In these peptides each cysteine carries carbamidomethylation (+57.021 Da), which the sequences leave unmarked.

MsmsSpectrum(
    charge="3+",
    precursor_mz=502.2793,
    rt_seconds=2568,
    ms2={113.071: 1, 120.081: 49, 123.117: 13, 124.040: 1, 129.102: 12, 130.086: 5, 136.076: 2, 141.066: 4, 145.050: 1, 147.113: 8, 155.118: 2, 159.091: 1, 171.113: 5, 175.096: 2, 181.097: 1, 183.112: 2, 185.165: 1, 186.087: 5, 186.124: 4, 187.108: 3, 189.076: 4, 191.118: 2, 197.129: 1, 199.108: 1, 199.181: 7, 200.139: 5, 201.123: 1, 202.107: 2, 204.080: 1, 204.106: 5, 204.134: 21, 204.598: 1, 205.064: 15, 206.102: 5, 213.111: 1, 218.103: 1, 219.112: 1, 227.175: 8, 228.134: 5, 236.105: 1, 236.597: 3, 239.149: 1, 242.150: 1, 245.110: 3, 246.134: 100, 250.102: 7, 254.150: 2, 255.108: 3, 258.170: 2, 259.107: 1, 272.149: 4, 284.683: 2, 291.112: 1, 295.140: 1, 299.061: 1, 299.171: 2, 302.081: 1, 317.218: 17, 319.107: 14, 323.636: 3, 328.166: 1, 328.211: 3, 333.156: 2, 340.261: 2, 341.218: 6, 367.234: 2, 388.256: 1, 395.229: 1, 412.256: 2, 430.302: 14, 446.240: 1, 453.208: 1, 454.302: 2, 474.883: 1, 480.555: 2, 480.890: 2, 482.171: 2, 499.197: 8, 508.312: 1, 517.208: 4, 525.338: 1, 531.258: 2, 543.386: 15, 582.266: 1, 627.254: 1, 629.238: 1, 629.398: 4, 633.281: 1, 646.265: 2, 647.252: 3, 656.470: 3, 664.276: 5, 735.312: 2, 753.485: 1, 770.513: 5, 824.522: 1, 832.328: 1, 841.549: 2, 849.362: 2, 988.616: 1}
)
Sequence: M[Oxidation]GNPTFANIILLGK (secure)
Modified residues: oxidation on M1; Chemical formula: C68H113N17O19S; Calculated mass: 1503.8119 Da; Explained intensity: 58%; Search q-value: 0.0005; Protein: Pyruvate/ketoisovalerate oxidoreductase, catalytic domain-containing protein (Cthe_0864, A3DDR9); Location: 122-135; Species: Acetivibrio thermocellus; Observed mass: 1503.816 Da
Identified fragments:
imm(F)	120.081
y2+	204.134
y3+	317.218
b2+	205.064
y5+	543.386
y4+	430.302
b3+	319.107
y1-H2O+	129.102
b5-H2O+	499.197
int. II	227.175
y1+	147.113
int. II-CO	199.181
int. NII	341.218
int. NI-CO	200.139
int. NI	228.134
y1-NH3+	130.086
int. AN	186.087
y7+	770.513
b6+	664.276
int. LG	171.113
b5+	517.208
b2-CH4SO+	141.066
y2-H2O+	186.124
y6+	656.470
y2-NH3+	187.108
b3-CH4SO+	255.108
b6-NH3+	647.252
int. NIIL	454.302
int. IIL	340.261
int. ANI	299.171
int. ANII	412.256
y8+	841.549
b8+	849.362
int. FA-CO	191.118
int. PTFAN	531.258
b6-H2O+	646.265
b7+	735.312
int. FAN	333.156
y8-NH3+	824.522
y7-NH3+	753.485
int. PT-H2O	181.097
int. PT	199.108
b3-NH3+	302.081
int. FA	219.112
b8-NH3+	832.328
int. FANI	446.240
a3+	291.112
y9+	988.616
b5-CH4SO+	453.208

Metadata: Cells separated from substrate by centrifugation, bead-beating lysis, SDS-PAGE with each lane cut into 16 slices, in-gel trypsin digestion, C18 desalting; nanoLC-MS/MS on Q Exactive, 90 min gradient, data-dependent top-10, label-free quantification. The sample: organism: SEM1b microbial consortium (Ruminiclostridium thermocellum, Coprothermobacter proteolyticus, Methanothermobacter thermautotrophicus and others); material: cells from culture; medium: spruce cellulose medium; time: 13 h. Enzymatic digestion was performed using trypsin. Which instrument and fragmentation? Q Exactive and HCD.